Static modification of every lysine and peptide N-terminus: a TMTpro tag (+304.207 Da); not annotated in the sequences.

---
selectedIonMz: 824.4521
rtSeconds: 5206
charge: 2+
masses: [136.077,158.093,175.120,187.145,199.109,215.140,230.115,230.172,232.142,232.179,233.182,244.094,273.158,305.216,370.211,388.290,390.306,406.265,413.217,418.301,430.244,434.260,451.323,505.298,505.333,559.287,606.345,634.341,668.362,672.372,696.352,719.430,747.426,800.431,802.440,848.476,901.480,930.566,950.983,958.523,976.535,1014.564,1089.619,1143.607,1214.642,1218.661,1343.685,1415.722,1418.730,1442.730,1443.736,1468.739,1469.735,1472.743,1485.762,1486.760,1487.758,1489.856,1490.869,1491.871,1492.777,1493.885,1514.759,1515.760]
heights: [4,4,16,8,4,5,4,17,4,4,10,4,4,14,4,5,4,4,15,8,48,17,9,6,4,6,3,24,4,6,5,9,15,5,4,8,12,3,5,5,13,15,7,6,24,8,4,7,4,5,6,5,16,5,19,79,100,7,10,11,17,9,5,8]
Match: EAEITQIEPTGR
Posterior probability: 99%
Mass error: +5.8 ppm | Matched intensity: 40% | Bond coverage: 10 of 11 | Protein match: Bromodomain-containing protein 7 (Brd7, O88665) | Residues: 498-509 | Organism: Mus musculus | Precursor neutral mass: 1646.890 Da | Stretches of unproven order: P9-T10
Peak labels: {"158.09": "y1-NH3", "175.12": "y1", "232.14": "y2", "305.22": "cleaved tag", "406.27": "a1", "413.22": "y4-NH3", "430.24": "y4", "434.26": "b1", "505.30": "b2", "559.29": "y5", "606.35": "a3", "634.34": "b3", "672.37": "y6", "719.43": "a4", "747.43": "b4", "800.43": "y7", "848.48": "b5", "901.48": "y8", "958.52": "b6-H2O", "976.54": "b6", "1014.56": "y9", "1089.62": "b7", "1143.61": "y10", "1214.64": "y11", "1218.66": "b8"}

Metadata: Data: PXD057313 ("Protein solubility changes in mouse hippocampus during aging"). The specimen is from Mus musculus. Sample conditions: run type: fraction series; material: hippocampus; fraction: 20. The sample was digested using trypsin. Spectra were recorded on Orbitrap Exploris 480 using HCD fragmentation.